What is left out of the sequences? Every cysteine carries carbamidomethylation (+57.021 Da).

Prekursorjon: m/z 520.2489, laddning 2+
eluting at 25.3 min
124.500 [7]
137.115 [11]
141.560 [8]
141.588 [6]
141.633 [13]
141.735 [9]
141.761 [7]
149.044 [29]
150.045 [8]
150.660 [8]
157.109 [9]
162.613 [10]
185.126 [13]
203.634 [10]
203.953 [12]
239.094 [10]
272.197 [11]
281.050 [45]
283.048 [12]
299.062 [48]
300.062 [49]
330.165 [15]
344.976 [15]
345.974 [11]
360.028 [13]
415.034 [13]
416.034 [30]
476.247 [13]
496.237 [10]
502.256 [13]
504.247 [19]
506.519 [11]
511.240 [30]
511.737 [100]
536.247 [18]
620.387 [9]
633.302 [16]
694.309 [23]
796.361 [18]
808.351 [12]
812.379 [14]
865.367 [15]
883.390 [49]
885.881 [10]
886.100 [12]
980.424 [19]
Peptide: RSYESANGR
Certainty: very high
Competing matches: none in contention
Mods: none | Monoisotopic mass: 1038.4843 Da | Share of listed intensity explained: 37% | Bonds covered: 7 of 8 | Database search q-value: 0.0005 | Protein match: Putative RNA-binding protein Luc7-like 2 (LUC7L2, Q9Y383) | Protein positions: 369-377 | Protein's organism: Homo sapiens | Measured neutral mass: 1038.483 Da | Order taken from the database: S5-A6
Fragment matches:
124.500 [7] none
137.115 [11] none
141.560 [8] none
141.588 [6] none
141.633 [13] none
141.735 [9] none
141.761 [7] none
149.044 [29] none
150.045 [8] none
150.660 [8] none
157.109 [9] y(1)-18
162.613 [10] none
185.126 [13] none
203.634 [10] none
203.953 [12] none
239.094 [10] none
272.197 [11] none
281.050 [45] none
283.048 [12] none
299.062 [48] none
300.062 [49] none
330.165 [15] none
344.976 [15] none
345.974 [11] none
360.028 [13] none
415.034 [13] none
416.034 [30] none
476.247 [13] none
496.237 [10] none
502.256 [13] none
504.247 [19] y(5)
506.519 [11] none
511.240 [30] precursor-18(2+)
511.737 [100] precursor-17(2+)
536.247 [18] b(4)
620.387 [9] none
633.302 [16] y(6)
694.309 [23] b(6)
796.361 [18] y(7)
808.351 [12] b(7)
812.379 [14] none
865.367 [15] b(8)
883.390 [49] y(8)
885.881 [10] none
886.100 [12] none
980.424 [19] none

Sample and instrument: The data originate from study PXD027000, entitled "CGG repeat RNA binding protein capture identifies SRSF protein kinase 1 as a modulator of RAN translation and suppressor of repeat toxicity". Origin (species): Homo sapiens. Triplex SILAC HEK293T, PP7-tagged RNA baits captured with PCP-3xFLAG on M2 FLAG beads; on-bead DTT reduction and trypsin digestion; 50 cm PepMap C18 nano-LC, 180 min gradient; Orbitrap Fusion. Conditions of this sample: strain: HEK293T; material: cells; extract: FLAG pull-down of PP7-tagged RNA. Proteins were subjected to digestion with trypsin. Fragmentation was carried out by HCD, with Orbitrap Fusion as the instrument.